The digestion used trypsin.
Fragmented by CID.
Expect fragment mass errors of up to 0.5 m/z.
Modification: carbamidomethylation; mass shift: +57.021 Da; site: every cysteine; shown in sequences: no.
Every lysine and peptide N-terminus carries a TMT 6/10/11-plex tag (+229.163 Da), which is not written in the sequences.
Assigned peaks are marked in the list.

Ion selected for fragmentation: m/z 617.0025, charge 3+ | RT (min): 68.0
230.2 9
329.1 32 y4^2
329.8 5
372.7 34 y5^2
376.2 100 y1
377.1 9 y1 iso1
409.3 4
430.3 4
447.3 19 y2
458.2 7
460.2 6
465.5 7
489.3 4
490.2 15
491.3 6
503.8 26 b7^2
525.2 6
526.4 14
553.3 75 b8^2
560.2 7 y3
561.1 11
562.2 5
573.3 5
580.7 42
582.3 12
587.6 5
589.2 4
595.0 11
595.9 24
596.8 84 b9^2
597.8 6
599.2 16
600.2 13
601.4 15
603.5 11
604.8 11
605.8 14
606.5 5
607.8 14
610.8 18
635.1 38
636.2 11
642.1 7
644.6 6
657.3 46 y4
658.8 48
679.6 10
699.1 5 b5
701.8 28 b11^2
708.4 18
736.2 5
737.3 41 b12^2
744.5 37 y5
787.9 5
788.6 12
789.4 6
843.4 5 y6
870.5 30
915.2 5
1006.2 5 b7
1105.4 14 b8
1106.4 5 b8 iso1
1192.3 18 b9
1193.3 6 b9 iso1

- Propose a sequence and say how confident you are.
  {"GDAPECFVSPLAK": 0.99}

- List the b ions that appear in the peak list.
  b5, b7, b8, b9, b11 and b12.

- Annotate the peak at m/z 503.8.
  m/z 503.8 is identified as b7^2, representing the first 7 residues (GDAPECF), charge 2+.

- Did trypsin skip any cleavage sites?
  No site was missed.